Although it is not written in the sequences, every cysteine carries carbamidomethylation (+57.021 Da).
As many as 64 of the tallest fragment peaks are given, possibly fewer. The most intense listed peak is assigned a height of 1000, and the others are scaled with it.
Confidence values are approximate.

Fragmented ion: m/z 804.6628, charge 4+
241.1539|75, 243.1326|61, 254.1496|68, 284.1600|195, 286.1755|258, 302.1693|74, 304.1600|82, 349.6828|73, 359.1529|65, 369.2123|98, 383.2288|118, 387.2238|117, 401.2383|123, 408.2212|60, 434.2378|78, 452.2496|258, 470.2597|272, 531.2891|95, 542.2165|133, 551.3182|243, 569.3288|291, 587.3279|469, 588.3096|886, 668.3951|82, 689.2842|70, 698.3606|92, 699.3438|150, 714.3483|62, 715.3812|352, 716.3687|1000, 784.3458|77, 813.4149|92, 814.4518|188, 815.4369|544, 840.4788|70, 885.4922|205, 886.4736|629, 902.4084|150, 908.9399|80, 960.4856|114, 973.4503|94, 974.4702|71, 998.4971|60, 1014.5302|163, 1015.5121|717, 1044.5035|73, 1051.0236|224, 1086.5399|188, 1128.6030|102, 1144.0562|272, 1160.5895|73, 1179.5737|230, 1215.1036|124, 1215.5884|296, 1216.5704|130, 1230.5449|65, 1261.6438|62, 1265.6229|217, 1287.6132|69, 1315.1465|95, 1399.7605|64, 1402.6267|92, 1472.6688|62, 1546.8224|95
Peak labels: 304.1600 (y2 +Q[+0.9840]R) | 531.2891 (y4 +NI) | 588.3096 (y5 +G) | 716.3687 (y6 +Q) | 815.4369 (y7 +V) | 408.2212 (y7 2+) | 886.4736 (y8 +A) | 1015.5121 (y9 +E) | 1128.6030 (y10 +L) | 908.9399 (y16 2+) | 1051.0236 (y19 2+ +AGR) | 1086.5399 (y20 2+ +A) | 1144.0562 (y21 2+ +D) | 1179.5737 (y22 2+ +A) | 1215.1036 (y23 2+ +A) | 1265.6229 (y24 2+ +T) | 1315.1465 (y25 2+ +V) | 286.1755 (b3 +SVV) | 387.2238 (b4 +T) | 1399.7605 (b15) | 1546.8224 (b16 +F) | 699.3438 (y6-NH3) | 998.4971 (y9-NH3) | 369.2123 (b4-H2O) | 470.2597 (b5-H2O) | 569.3288 (b6-H2O) | 668.3951 (b7-H2O) | 840.4788 (b9-H2O) | 243.1326 (LE internal) | 284.1600 (VTT-H2O internal) | 302.1693 (VTT internal) | 359.1529 (TAAD internal) | 401.2383 (VVTT internal) | 542.2165 (PSQND internal)
Sequences that fit:
1) SVVTTVVTAADAAGRFPSQNDLEAVQGNIQ[+0.9840]R, probability 75%
2) SVVTTVVTAADAAGRFPSQNDLEAVQGN[+0.9840]IQR, probability 25%

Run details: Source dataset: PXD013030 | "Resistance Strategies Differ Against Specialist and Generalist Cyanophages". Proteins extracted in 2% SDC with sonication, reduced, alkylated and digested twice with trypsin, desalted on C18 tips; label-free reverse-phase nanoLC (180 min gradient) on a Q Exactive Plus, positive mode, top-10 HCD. Recorded for this sample: organism: Synechococcus; treatment: uninfected. Protease for the digest: trypsin. The data were collected using HCD fragmentation.